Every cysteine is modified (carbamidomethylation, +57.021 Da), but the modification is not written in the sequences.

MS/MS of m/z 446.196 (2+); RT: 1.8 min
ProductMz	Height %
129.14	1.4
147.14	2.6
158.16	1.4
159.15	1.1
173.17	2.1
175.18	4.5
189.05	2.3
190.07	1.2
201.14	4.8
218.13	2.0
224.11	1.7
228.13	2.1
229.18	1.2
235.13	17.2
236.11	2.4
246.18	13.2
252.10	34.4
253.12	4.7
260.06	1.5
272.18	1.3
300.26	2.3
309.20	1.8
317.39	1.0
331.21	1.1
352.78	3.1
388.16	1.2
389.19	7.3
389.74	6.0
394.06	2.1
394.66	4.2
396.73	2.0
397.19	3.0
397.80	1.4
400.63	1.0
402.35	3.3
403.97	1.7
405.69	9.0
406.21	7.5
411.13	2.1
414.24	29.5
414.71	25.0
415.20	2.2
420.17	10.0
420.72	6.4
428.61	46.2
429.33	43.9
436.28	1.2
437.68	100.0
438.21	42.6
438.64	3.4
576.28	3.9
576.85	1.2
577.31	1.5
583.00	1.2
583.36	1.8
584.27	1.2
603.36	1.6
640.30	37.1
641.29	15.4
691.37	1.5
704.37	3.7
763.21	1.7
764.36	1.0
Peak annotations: 175.18 = y1+ | 640.30 = y5+ | 389.19 = y6++ | 252.10 = b2+ | 235.13 = b2-NH3+ | 437.68 = p-H2O++ | 641.29 = y5+ isotope
Best hit: NHGM(+15.99)NFR (fairly confident)
PTMs: oxidation on M4 | Monoisotopic mass: 890.3817 Da | Explained intensity: 39% | Backbone bonds with an ion: 3 of 6 | Source protein: Ribulose bisphosphate carboxylase large chain (rbcL, Q9GFX2) | Order not fixed by the main ion series: G3-F6

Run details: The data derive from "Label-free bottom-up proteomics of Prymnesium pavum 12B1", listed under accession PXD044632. Sample species: Prymnesium parvum. Sample details: strain: 12B1; material: lyophilized cell pellet; extract: tryptic peptides (urea/SDS lysate). The peptides come from proteins digested with trypsin. Fragmentation by CID; spectra measured on Orbitrap Fusion. Fragment m/z values are accurate only to about 0.5.